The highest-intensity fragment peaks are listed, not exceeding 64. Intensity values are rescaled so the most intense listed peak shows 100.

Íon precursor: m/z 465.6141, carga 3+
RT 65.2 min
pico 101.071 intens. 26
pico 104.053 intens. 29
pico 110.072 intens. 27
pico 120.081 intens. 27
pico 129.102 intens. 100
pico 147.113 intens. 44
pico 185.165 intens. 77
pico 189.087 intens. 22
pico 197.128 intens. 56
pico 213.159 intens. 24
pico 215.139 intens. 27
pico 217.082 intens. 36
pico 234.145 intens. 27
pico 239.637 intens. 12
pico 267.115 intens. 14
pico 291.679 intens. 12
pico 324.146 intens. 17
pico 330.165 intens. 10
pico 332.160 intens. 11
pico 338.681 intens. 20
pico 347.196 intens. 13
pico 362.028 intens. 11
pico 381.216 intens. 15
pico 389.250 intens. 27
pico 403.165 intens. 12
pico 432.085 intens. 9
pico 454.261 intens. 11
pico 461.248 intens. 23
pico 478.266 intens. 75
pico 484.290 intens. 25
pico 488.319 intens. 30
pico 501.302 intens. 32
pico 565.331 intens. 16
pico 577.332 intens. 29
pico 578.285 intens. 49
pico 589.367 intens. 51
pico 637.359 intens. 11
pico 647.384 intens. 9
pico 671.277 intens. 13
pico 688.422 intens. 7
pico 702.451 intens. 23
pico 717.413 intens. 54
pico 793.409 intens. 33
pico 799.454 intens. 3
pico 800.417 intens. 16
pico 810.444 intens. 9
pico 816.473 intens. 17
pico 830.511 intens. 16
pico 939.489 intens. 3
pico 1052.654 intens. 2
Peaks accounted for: immonium Q (101.071), immonium H (110.072), b5-NH3^2+ (338.681), b5^2+ (347.196), y3 (389.250), b7^2+ (454.261), y8^2+ (484.290), y4 (488.319), y9^2+ (577.332), y5 (589.367), y6 (702.451), y7 (830.511)
Top candidate: KLWHQLTVLTR, probability 99%
Modifications: none; Cleavages seen: 7 of 10; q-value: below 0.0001; From protein: 26S proteasome non-ATPase regulatory subunit 13 (rpn-9, Q22253); Protein's organism: Caenorhabditis elegans; Observed mass: 1393.820 Da; Residues whose order the peaks leave open: K1-L2, L9-R11
Further peaks fit a co-eluting peptide: SKVSVVSEVPFSK [z=3] - y1 (147.113), y2 (234.145), y3 (381.216), y4 (478.266), b5 (501.302), y7 (793.409)

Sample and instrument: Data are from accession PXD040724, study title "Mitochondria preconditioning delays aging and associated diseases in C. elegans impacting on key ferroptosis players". Source organism: Caenorhabditis elegans. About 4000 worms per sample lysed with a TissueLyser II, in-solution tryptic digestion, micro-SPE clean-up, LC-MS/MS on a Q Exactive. The sample: material: whole worms; extract: tryptic digest of worm lysate. Digested with trypsin. Which instrument? Q Exactive.